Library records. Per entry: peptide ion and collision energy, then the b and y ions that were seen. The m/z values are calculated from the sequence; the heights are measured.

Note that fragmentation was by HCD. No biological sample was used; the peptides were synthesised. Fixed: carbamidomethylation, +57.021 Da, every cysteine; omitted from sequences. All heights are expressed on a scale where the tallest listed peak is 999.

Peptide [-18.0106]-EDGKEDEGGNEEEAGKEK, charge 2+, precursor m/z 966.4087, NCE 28
276.155 160 y2+
404.250 80 y3+
412.183 150 b4+
461.272 190 y4+
532.309 240 y5+
541.225 250 b5+
656.252 500 b6+
661.352 120 y6+
760.821 50 y14++
785.295 190 b7+
790.394 170 y7+
824.868 60 y15++
853.379 999 y16++
893.356 490 b17++
919.437 60 y8+
1013.381 80 b10+
1033.480 70 y9+
1090.501 120 y10+
1142.423 60 b11+
1147.523 380 y11+
1271.466 100 b12+
1276.565 290 y12+
1391.592 180 y13+
1400.508 110 b13+
1471.546 90 b14+
1520.635 100 y14+
1528.567 50 b15+
1656.662 60 b16+

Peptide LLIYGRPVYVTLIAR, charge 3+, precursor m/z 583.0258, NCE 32
175.119 50 y1+
227.175 200 b2+
340.259 20 b3+
359.240 20 y3+
472.324 30 y4+
573.372 60 y5+
622.877 150 y11++
672.440 20 y6+
704.409 629 y12++
760.951 999 y13++
817.493 180 y14++
835.504 20 y7+
1031.625 90 y9+

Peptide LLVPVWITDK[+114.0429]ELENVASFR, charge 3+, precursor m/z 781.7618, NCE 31
175.119 50 y1+
227.175 999 b2+
322.187 30 y2+
326.244 130 b3+
409.219 140 y3+
423.297 10 b4+
480.257 250 y4+
579.325 100 y5+
653.841 40 y10++
693.368 180 y6+
711.355 40 y11++
761.878 130 y12++
818.420 80 y13++
822.410 180 y7+
911.460 350 y14++
935.495 120 y8+
960.994 50 y15++
1009.521 749 y16++
1059.055 150 y17++
1064.537 90 y9+
1306.675 50 y10+
1421.702 60 y11+
1522.750 130 y12+
1635.834 40 y13+
1821.913 10 y14+

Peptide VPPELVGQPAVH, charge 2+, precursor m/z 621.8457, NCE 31
156.077 230 y1+
197.128 190 b2+
255.145 50 y2+
423.235 170 y4+
523.785 100 y10++
536.308 70 b5+
572.311 999 y11++
608.315 90 y6+
635.376 30 b6+
707.383 70 y7+
820.456 60 b8+
949.510 20 y9+
988.546 80 b10+
1046.563 340 y10+
1087.615 10 b11+

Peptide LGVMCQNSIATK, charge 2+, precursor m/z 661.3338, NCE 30
147.113 360 y1+
171.113 320 b2+
248.160 266 y2+
270.181 546 b3+
319.198 346 y3+
432.282 93 y4+
461.227 173 y8++
519.314 120 y5+
526.747 360 y9++
576.281 107 y10++
604.792 80 y11++
633.357 253 y6+
761.415 386 y7+
921.446 999 y8+
1052.486 893 y9+
1151.555 40 y10+
1208.576 186 y11+

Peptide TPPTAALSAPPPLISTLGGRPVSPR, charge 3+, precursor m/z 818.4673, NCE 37
175.119 50 y1+
199.108 220 b2+
272.172 40 y2+
296.160 110 b3+
359.204 20 y3+
397.208 40 b4+
468.245 40 b5+
539.282 60 b6+
555.325 130 y5+
563.820 10 y11++
620.362 30 y12++
652.366 30 b7+
725.430 90 y14++
739.398 10 b8+
773.957 270 y15++
810.436 20 b9+
822.483 999 y16++
825.469 20 y8+
858.002 200 y17++
901.518 320 y18++
938.553 10 y9+
958.060 180 y19++
993.578 150 y20++
1029.097 60 y21++
1079.621 70 y22++
1126.633 30 y11+
1128.147 200 y23++
1239.717 10 y12+
1449.854 30 y14+
1546.906 40 y15+
1643.959 40 y16+

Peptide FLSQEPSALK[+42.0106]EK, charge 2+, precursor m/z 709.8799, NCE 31
147.113 30 y1+
261.160 200 b2+
276.155 30 y2+
348.192 50 b3+
407.737 60 y7++
446.261 150 y3+
476.250 20 b4+
559.345 80 y4+
605.293 60 b5+
630.382 60 y5+
717.414 60 y6+
814.467 999 y7+
943.509 230 y8+
1071.568 60 y9+
1158.600 380 y10+
1271.684 10 y11+

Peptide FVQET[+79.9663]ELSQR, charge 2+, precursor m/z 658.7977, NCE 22
175.119 90 y1+
247.144 300 b2+
303.178 100 y2+
375.203 240 b3+
390.210 440 y3+
503.294 210 y4+
504.245 120 b4+
535.729 999 y8++
585.264 170 y9++
632.336 100 y5+
813.350 150 y6+
814.302 90 b6+
927.386 120 b7+
942.393 310 y7+
1070.451 150 y8+
1142.477 20 b9+
1169.520 20 y9+